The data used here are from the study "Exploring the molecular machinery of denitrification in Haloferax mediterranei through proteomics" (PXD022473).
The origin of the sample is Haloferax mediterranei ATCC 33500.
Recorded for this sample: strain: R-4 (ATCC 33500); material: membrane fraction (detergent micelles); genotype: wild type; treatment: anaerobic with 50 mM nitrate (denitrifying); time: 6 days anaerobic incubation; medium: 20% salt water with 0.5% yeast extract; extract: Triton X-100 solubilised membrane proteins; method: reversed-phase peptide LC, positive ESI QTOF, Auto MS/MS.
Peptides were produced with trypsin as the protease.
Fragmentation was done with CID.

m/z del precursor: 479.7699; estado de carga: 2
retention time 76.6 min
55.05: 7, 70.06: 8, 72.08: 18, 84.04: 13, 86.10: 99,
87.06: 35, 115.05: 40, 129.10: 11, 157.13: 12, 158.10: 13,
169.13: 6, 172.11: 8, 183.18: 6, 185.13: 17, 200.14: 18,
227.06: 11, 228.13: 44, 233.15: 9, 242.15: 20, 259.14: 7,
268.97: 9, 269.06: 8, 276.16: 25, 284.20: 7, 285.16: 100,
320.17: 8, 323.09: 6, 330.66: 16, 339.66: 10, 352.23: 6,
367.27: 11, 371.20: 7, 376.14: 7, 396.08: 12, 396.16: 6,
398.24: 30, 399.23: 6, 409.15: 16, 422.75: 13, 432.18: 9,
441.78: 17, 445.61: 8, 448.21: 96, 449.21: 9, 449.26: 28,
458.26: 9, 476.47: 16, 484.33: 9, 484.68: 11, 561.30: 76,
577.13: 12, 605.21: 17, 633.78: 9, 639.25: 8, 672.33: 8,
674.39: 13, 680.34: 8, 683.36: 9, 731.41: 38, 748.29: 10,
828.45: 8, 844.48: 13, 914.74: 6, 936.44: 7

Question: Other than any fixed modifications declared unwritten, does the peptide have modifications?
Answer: Yes, the peptide carries carbamylation on the N-terminus.

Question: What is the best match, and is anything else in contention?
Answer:
1) [Carbamyl]-ALGLLGDTR (good, 90%)

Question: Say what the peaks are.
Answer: 276.16 = y2 | 448.21 = y4 | 561.30 = y5 | 674.39 = y6 | 731.41 = y7 | 844.48 = y8 | 422.75 = y8++ | 115.05 = b1 | 228.13 = b2 | 285.16 = b3 | 398.24 = b4 | 259.14 = y2-NH3 | 87.06 = a1 | 200.14 = a2 | 284.20 = internal LGL | 399.23 = internal LLGD | 86.10 = imm(L/I)

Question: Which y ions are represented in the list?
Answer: y2, y4, y5, y6, y7 and y8.

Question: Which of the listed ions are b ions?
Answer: b1, b2, b3 and b4.

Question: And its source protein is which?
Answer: HEAT repeat domain-containing protein (HFX_1018, I3R3C6), residues 342 to 350.